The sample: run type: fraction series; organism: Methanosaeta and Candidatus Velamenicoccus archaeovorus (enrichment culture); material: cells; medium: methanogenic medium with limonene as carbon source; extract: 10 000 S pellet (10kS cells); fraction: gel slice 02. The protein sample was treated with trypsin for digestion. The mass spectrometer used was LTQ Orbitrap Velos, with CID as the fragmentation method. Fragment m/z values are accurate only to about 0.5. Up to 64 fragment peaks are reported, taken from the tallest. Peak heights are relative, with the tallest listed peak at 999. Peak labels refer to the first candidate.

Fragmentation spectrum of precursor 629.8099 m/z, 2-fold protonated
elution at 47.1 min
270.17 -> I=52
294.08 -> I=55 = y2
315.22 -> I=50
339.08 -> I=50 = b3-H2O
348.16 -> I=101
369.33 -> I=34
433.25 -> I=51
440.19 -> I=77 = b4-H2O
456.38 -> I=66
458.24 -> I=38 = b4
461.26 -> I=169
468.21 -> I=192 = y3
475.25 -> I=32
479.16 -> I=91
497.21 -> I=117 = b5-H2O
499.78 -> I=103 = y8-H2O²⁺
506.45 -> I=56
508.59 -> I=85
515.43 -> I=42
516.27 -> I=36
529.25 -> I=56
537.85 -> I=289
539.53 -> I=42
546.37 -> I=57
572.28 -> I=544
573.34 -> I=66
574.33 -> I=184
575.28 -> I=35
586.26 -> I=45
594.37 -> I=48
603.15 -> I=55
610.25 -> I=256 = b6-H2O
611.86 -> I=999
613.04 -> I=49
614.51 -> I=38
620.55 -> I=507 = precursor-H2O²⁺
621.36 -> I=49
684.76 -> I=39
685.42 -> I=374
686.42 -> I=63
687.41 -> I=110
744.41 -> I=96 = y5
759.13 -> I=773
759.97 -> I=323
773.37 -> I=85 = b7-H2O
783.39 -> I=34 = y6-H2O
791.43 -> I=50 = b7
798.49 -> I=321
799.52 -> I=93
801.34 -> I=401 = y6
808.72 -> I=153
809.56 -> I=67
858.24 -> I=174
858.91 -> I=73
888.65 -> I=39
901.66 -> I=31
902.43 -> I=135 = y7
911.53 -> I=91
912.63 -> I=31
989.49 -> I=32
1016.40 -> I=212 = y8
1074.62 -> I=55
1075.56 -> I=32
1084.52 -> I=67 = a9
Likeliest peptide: EINTGLYC(+71.04)FK
ID confidence: 99%
Other candidates: none
Modifications: propionamide on C8 | Elemental formula: C57H87N13O17S | Precursor mass error: -0.9 ppm | Explained intensity: 28% | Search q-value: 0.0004 | Precursor neutral mass: 1257.605 Da | Residues whose order the peaks leave open: E1-I2, L6-Y7, F9-K10